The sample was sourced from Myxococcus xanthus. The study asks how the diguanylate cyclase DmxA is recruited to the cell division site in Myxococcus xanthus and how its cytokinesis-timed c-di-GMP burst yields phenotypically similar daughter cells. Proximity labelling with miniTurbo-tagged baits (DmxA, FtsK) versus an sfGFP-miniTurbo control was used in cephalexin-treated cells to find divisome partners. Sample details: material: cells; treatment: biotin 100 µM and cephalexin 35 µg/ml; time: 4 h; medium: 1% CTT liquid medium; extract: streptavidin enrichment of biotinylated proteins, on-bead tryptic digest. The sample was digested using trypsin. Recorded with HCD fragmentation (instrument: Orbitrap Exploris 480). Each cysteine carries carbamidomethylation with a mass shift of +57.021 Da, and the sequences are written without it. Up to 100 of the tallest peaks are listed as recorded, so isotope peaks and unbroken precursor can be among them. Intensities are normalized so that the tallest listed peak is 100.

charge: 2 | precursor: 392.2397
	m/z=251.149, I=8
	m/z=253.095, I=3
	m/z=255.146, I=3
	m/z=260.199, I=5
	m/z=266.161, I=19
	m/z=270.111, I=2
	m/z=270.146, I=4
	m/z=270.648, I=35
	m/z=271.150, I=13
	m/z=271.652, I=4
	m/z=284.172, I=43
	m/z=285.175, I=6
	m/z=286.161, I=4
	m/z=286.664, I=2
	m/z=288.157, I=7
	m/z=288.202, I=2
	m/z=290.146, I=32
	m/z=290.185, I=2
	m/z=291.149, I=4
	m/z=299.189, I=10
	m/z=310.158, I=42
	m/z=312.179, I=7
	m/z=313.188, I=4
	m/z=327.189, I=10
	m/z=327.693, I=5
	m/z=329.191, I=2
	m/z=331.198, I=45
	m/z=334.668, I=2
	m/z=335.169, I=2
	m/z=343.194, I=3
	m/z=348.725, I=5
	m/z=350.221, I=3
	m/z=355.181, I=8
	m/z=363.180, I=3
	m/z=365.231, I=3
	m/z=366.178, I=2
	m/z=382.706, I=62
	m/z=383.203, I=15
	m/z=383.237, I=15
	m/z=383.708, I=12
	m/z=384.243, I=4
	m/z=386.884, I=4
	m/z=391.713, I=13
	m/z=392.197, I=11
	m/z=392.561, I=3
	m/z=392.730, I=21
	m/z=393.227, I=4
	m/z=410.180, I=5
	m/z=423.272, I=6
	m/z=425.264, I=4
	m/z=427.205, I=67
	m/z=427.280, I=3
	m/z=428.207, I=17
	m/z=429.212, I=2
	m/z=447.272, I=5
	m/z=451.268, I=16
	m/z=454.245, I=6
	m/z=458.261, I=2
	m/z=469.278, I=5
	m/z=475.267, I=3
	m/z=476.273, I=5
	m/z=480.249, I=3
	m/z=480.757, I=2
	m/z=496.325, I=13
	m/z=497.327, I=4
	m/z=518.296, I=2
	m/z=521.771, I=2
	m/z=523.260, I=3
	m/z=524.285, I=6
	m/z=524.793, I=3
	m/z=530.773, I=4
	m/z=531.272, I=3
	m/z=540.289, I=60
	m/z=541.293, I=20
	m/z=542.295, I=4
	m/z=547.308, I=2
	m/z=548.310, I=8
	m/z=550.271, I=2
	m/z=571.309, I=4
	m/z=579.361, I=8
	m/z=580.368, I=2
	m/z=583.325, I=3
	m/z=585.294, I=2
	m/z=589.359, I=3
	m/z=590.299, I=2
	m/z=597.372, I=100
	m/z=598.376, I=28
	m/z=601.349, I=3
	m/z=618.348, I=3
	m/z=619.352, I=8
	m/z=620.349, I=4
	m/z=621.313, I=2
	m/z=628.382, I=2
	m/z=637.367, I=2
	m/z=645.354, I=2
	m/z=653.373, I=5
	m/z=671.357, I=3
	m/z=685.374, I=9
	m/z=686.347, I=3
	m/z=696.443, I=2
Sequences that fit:
  SVTLVHK (80%)
  SVTIVHK (15%)
Fragment matches (best match): 597.372 (y(5)), 284.172 (y(2)), 598.376 (y(5) 13C), 266.161 (y(2)-H2O), 451.268 (internal-TLVH), 383.237 (y(3)), 496.325 (y(4)), 299.189 (y(5)(2+)), 619.352 (b(6)-H2O), 579.361 (y(5)-H2O), 288.157 (b(3)), 285.175 (y(2) 13C), 348.725 (y(6)(2+)), 497.327 (y(4) 13C), 384.243 (y(3) 13C), 270.146 (b(3)-H2O), 365.231 (y(3)-H2O), 350.221 (internal-LVH), 696.443 (y(6)), 290.185 (y(5)-H2O(2+)), 580.368 (y(5)-H2O 13C), 637.367 (b(6))